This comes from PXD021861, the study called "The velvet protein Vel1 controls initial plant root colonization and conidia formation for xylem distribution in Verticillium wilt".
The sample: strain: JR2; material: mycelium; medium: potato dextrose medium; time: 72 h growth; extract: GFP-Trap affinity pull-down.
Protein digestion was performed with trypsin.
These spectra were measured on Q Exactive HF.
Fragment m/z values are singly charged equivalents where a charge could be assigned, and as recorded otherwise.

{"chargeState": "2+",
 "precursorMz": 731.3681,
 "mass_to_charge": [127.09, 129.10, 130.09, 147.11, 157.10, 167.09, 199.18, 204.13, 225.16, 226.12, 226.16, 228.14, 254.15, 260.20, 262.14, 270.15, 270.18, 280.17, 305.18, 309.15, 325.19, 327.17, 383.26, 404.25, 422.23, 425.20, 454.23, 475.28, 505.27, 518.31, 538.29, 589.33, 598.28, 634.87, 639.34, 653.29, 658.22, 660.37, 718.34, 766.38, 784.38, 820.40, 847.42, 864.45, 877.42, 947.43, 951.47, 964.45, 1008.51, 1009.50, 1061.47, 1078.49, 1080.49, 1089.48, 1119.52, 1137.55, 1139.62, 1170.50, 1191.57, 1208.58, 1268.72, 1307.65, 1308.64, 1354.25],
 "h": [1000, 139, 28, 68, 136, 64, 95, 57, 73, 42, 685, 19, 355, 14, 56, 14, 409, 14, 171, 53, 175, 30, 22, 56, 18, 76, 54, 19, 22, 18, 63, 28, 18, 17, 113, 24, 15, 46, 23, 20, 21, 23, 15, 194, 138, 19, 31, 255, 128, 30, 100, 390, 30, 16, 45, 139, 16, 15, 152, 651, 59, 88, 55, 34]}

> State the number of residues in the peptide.
13 residues long.

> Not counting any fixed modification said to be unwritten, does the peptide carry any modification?
Yes, it is modified: carbamidomethylation on the N-terminus.

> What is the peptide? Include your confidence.
(cam)-PVAEGSPQTLYDK (0.85) or anything else (0.15)

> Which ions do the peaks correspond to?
{"a1": 127.09, "a2": 226.16, "y11": 1208.58, "b2": 254.15, "y7": 864.45, "b3": 325.19, "y11-NH3": 1191.57, "y1-H2O": 129.10, "y10": 1137.55, "y9": 1008.51, "y5": 639.34, "y12": 1307.65, "y3": 425.20, "y1": 147.11, "y4": 538.29, "y2": 262.14, "b4": 454.23, "int(PQT-H2O)": 309.15, "y10-H2O": 1119.52, "int(PQ)": 226.12, "y8": 951.47, "int(PQT)": 327.17, "y1-NH3": 130.09, "int(PQTLYD)": 718.34, "b6": 598.28, "y7-NH3": 847.42}